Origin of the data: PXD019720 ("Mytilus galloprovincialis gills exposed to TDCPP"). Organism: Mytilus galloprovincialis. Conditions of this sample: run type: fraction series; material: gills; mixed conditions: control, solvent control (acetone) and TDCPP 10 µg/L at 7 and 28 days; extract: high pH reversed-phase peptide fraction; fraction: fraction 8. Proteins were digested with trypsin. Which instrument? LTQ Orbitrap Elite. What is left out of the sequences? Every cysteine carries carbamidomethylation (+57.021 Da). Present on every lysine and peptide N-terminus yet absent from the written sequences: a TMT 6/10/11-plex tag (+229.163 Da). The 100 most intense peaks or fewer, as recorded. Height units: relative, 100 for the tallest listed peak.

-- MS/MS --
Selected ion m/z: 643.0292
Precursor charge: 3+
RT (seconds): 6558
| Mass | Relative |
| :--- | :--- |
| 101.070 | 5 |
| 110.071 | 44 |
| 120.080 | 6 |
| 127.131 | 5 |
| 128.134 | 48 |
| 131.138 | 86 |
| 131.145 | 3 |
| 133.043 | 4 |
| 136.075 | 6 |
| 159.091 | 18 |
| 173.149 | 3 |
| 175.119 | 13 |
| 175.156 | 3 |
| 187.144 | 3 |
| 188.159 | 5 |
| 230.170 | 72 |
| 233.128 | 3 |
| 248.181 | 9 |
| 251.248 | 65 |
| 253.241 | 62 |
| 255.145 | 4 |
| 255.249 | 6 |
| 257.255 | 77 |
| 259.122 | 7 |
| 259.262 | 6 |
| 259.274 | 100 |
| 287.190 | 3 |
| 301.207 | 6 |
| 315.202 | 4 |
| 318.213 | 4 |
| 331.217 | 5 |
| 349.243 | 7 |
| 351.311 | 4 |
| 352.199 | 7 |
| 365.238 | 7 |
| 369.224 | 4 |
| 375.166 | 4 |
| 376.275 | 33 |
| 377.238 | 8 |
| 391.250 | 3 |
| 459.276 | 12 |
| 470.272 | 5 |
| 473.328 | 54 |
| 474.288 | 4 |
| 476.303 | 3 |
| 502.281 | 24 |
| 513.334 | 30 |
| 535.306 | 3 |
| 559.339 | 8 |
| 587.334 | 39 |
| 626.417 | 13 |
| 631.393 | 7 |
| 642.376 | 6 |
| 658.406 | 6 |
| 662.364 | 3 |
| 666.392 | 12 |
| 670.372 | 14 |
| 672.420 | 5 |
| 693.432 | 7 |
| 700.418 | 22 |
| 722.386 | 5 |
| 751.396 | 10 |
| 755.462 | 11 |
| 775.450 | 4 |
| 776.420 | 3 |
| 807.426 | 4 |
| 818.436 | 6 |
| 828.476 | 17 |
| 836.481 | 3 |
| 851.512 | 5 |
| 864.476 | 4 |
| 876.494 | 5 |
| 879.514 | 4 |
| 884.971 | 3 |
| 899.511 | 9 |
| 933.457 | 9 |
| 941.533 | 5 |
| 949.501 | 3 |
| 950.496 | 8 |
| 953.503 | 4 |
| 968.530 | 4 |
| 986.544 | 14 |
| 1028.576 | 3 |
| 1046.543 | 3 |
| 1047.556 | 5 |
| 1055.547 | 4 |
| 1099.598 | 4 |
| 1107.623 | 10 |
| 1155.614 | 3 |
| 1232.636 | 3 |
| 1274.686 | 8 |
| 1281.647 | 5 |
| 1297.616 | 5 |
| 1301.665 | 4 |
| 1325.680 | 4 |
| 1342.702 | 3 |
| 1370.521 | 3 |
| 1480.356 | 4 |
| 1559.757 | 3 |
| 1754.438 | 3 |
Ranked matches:
* TQQLQASWELHK - confident, 99%
Monoisotopic mass: 1926.0729 Da
Precursor mass error: -3.7 ppm
Matched intensity: 42%
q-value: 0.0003
Annotation: immonium Q at 101.070 | immonium H at 110.071 | tag reporter at 127.131 | tag reporter at 128.134 | tag reporter at 131.138 | tag reporter at 131.145 | immonium W at 159.091 | intact tag at 230.170 | b1 at 331.217 | y4-H2O++ at 369.224 | y1 at 376.275 | b2 at 459.276 | y2 at 513.334 | a3 at 559.339 | b3 at 587.334 | y3 at 626.417 | y9-NH3++ at 662.364 | a4 at 672.420 | b4 at 700.418 | y4 at 755.462 | b5 at 828.476 | b6 at 899.511 | y5 at 941.533 | b7-H2O at 968.530 | b7 at 986.544 | y6 at 1028.576 | y7 at 1099.598 | b9 at 1301.665